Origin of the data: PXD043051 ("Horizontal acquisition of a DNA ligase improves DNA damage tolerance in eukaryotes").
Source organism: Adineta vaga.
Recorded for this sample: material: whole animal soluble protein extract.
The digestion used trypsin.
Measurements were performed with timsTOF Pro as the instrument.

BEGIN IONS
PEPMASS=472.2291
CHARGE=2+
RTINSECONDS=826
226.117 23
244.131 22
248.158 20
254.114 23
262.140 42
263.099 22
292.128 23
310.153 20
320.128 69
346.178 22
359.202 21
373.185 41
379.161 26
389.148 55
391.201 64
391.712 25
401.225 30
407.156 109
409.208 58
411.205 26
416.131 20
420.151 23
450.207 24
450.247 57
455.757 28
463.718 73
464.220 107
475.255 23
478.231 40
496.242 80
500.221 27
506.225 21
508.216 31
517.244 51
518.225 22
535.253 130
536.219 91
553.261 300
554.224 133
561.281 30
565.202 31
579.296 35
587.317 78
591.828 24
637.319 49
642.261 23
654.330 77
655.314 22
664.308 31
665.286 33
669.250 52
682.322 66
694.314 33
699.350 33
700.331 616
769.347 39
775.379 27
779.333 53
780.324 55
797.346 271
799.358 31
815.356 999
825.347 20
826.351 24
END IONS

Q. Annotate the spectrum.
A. 262.140 [y2], 409.208 [y3], 496.242 [y4], 553.261 [y5], 700.331 [y6], 815.356 [y7], 244.131 [b2], 391.201 [b3], 535.253 [b5], 682.322 [b6], 797.346 [b7], 478.231 [y4-H2O], 226.117 [b2-H2O], 373.185 [b3-H2O], 517.244 [b5-H2O], 518.225 [b5-NH3], 664.308 [b6-H2O], 665.286 [b6-NH3], 779.333 [b7-H2O], 780.324 [b7-NH3], 654.330 [a6], 769.347 [a7], 463.718 [parent-NH3²⁺], 292.128 [internal-FGS], 407.156 [internal-DFGS]

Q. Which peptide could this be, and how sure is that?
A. KDFGSFDK
Posterior probability: 99%
Alternatives: none found

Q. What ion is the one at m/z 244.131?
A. What appears at m/z 244.131 is b2, namely the first 2 residues (KD), charge 1+.